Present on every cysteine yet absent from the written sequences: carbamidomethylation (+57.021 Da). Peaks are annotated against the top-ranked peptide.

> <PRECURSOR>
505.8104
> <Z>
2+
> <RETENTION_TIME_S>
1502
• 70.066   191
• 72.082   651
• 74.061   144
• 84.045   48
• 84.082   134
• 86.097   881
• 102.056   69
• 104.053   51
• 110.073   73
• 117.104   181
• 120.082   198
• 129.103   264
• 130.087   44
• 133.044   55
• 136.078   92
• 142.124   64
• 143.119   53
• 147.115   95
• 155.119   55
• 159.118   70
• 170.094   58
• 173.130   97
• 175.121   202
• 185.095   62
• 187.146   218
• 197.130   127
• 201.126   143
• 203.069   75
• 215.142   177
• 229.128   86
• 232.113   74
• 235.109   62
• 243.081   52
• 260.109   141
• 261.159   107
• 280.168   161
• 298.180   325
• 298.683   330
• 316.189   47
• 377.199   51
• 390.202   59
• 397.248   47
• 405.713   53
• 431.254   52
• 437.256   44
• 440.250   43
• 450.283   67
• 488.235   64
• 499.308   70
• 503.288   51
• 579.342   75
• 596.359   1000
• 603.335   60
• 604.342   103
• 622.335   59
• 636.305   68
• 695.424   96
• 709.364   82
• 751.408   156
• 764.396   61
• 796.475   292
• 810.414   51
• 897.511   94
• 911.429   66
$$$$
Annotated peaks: 175.12: y1+ +R; 499.31: y4+ +PNL; 596.36: y5+ +P; 298.68: y5++; 695.42: y6+ +V; 796.48: y7+ +T; 215.14: b2+ +IT; 316.19: b3+ +T; 197.13: b2-H2O+; 298.18: b3-H2O+; 397.25: b4-H2O+; 187.15: a2+; 173.13: internal TV-CO; 201.13: internal TV; 70.07: immonium P; 72.08: immonium V; 74.06: immonium T; 86.10: immonium L/I
Suggested sequence: ITTVPPNLR
Reliability: secure
Lower-ranked matches: -
PTMs: none; Formula: C45H79N13O13; Mass error: +14.1 ppm; Bonds covered: 5 of 8; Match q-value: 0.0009; Protein: Interleukin enhancer-binding factor 2 (ILF2, Q12905); Position in protein: 177-185; Organism: Homo sapiens; Neutral mass: 1009.606 Da; Specificity: one end was not made by the enzyme; Order taken from the database: I1-T2, P6-L8

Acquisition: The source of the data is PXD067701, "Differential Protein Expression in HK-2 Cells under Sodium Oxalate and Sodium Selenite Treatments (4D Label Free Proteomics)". The sample material stems from Homo sapiens. Sample details: strain: HK-2; material: cells. Proteins were subjected to digestion with trypsin. Measured on Q Exactive (HCD).